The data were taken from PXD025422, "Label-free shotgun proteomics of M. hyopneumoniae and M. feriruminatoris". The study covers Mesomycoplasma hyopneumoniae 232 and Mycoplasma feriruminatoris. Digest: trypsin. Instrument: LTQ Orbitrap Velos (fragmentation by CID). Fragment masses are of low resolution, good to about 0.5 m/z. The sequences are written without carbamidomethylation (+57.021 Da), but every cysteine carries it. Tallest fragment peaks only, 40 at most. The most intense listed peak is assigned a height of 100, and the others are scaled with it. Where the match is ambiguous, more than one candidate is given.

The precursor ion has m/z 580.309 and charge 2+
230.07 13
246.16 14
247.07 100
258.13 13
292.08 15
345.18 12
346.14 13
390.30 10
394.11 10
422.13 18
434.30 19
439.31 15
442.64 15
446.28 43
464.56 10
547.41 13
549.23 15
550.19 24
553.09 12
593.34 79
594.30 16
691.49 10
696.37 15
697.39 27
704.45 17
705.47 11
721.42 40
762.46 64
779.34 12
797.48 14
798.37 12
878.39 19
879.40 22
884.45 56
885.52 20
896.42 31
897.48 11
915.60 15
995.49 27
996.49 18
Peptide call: QFYQFTVVK [confident]
Modifications: none
Molecular formula: C57H82N12O14
Calculated mass: 1158.6073 Da
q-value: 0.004
From protein: Uncharacterized protein (mhp310, Q600Z3)
Residues: 277-285
Protein's organism: Mesomycoplasma hyopneumoniae
Neutral mass: 1158.603 Da
Stretches of unproven order: Q1-F2, V8-K9
Peak labels:
593.34 y5
884.45 y7
446.28 y4
721.42 y6
896.42 b7-18
995.49 b8-18
550.19 b4-17
885.52 y7 13C
422.13 b3-17
594.30 y5 13C
442.64 y7^2+
439.31 b3
696.37 b5-18
549.23 b4-18
246.16 y2
258.13 b2-18
345.18 y3
897.48 b7-18 13C